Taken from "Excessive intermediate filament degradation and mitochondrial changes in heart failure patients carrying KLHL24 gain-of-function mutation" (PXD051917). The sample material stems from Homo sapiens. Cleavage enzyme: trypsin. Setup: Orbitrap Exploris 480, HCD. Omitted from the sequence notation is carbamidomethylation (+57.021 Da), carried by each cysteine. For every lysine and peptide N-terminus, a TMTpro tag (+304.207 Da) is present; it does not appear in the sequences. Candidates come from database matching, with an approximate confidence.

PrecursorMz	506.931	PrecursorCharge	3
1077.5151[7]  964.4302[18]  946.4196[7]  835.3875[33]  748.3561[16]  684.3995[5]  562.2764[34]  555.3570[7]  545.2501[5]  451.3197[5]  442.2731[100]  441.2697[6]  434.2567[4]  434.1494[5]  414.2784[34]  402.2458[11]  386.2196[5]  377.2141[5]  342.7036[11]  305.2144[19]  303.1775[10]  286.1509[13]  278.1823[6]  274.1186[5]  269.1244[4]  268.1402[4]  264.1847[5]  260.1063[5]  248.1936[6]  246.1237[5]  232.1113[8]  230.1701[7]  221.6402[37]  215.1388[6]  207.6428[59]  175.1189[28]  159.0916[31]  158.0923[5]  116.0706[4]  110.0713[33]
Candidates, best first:
1. HLESWCVQR [near certain, 99%]
Theoretical neutral mass: 1517.7734 Da
Intensity explained: 82%
Bonds covered: 8 of 8
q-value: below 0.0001
Precursor neutral mass: 1517.771 Da
Annotation:
110.0713: Imm-H
158.0923: y1-NH3
159.0916: Imm-W
175.1189: y1
221.6402: b1^2
232.1113: internal CV-CO
246.1237: internal SW-CO
260.1063: internal CV
274.1186: internal SW
278.1823: b2^2
286.1509: y2-NH3
303.1775: y2
305.2144: intact tag
342.7036: b3^2
377.2141: b4-H2O^2
386.2196: b4^2
402.2458: y3
414.2784: a1
434.1494: internal SWC
442.2731: b1
545.2501: y4-NH3
555.3570: b2
562.2764: y4
684.3995: b3
748.3561: y5
835.3875: y6
946.4196: y7-H2O
964.4302: y7
1077.5151: y8